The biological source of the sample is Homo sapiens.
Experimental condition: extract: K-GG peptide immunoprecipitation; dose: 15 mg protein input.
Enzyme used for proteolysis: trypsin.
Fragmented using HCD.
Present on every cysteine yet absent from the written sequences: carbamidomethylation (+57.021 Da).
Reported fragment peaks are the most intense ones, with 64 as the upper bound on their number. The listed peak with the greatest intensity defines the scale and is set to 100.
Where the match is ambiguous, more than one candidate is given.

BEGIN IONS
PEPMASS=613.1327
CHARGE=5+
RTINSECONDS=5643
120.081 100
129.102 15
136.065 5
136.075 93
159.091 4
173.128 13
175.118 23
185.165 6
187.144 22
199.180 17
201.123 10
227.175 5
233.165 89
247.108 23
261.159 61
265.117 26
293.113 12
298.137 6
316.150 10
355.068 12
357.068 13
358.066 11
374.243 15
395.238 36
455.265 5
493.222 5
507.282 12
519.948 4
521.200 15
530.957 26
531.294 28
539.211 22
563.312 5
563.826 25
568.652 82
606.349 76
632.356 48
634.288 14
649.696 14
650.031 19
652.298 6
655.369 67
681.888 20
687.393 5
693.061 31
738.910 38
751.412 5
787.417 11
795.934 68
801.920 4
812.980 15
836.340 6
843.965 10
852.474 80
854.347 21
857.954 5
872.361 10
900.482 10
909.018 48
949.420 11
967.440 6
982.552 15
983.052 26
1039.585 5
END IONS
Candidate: EYYTLDSILFLLNNVHLSHPVYVRR
Reliability: secure
Alternative assignments: n/a
Formula: C143H217N37O38
Calculated mass: 3060.6185 Da
From protein: Parafibromin (CDC73, Q6P1J9)
Residues whose order the peaks leave open: E1-Y2, Y3-S7, S18-H19, P20-R24
Peaks accounted for: F immonium 120.081, Y immonium 136.075, int. SI-CO 173.128, y1 175.118, int. IL-CO 199.180, int. SI 201.123, int. IL 227.175, int. LF-CO 233.165, int. LF 261.159, a2 265.117, b2 293.113, int. LDS-H2O 298.137, int. LDS 316.150, int. ILF 374.243, y6 2+ 395.238, y8 2+ 507.282, y13 3+ 530.957, y13 3+ isotope 531.294, b4-H2O 539.211, y9 2+ 563.826, y14 3+ 568.652, y15 3+ 606.349, y10 2+ 632.356, b5-H2O 652.298, y16 3+ 655.369, y11 2+ 681.888, y17 3+ 693.061, y12 2+ 738.910, y13-NH3 2+ 787.417, y13 2+ 795.934, y14-NH3 2+ 843.965, y14 2+ 852.474, b7-H2O 854.347, b7 872.361, y15 2+ 909.018, b8-H2O 967.440, y16 2+ 982.552, y16 2+ isotope 983.052